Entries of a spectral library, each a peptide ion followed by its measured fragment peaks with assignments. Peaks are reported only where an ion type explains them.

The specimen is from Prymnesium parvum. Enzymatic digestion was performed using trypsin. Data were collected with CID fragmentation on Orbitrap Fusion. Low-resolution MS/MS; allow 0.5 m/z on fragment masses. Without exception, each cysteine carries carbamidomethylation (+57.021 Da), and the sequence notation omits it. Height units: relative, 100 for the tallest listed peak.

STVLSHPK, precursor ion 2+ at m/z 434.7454
BEGIN PEAKS
129.1 <3> "y1-H2O"
147.1 <4> "y1"
161.1 <15> "a2"
171.1 <7> "b2-H2O"
189.1 <29> "b2"
244.1 <37> "y2"
260.3 <4> "a3"
270.2 <58> "b3-H2O"
288.2 <26> "b3"
340.7 <40> "y6 2+"
381.2 <13> "y3"
382.2 <2> "y3 13C"
383.2 <4> "b4-H2O"
391.3 <8> "y7 2+"
401.3 <12> "b4"
425.7 <84> "p-H2O 2+"
450.3 <2> "y4-H2O"
468.3 <74> "y4"
563.3 <2> "y5-H2O"
581.4 <100> "y5"
597.4 <3> "a6"
607.3 <12> "b6-H2O"
608.3 <2> "b6-H2O 13C"
625.3 <26> "b6"
680.4 <91> "y6"
END PEAKS
Estimated confidence: 0.99

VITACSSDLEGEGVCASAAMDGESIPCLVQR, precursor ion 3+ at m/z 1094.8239
BEGIN PEAKS
402.2 <4> "y3"
772.4 <100> "y6"
773.4 <35> "y6 13C"
834.3 <3> "b8"
885.5 <6> "y7"
972.5 <6> "y8"
1048.4 <2> "a10"
1076.5 <9> "b10"
1077.5 <6> "b10 13C"
1247.5 <37> "b25-H2O 2+"
1256.0 <4> "b25 2+"
1262.6 <7> "b12"
1418.6 <14> "b14"
1419.7 <8> "b14 13C"
1649.6 <2> "b16"
1650.6 <3> "b16 13C"
1878.7 <3> "b19"
END PEAKS
Estimated confidence: 0.99

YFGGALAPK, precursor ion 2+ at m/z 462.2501
BEGIN PEAKS
147.1 <3> "y1"
244.2 <7> "y2"
283.2 <54> "a2"
311.1 <55> "b2"
315.2 <4> "y3"
368.1 <4> "b3"
369.2 <1> "b3 13C"
556.4 <6> "y6"
557.3 <2> "y6 13C"
609.3 <4> "b6"
613.4 <100> "y7"
614.4 <39> "y7 13C"
680.4 <4> "b7"
760.5 <7> "y8"
761.4 <2> "y8 13C"
END PEAKS
Estimated confidence: 0.99

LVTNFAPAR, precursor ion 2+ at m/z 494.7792
BEGIN PEAKS
175.1 <5> "y1"
185.1 <27> "a2"
213.2 <30> "b2"
314.2 <10> "b3"
343.2 <34> "y3"
388.7 <28> "y7 2+"
410.2 <10> "b4-H2O"
414.3 <59> "y4"
428.2 <11> "b4"
485.7 <100> "p-H2O 2+"
558.2 <18> "b5-NH3"
561.3 <37> "y5"
575.3 <26> "b5"
629.4 <6> "b6-NH3"
646.4 <18> "b6"
675.4 <17> "y6"
776.5 <75> "y7"
814.6 <4> "b8"
END PEAKS
Estimated confidence: 0.99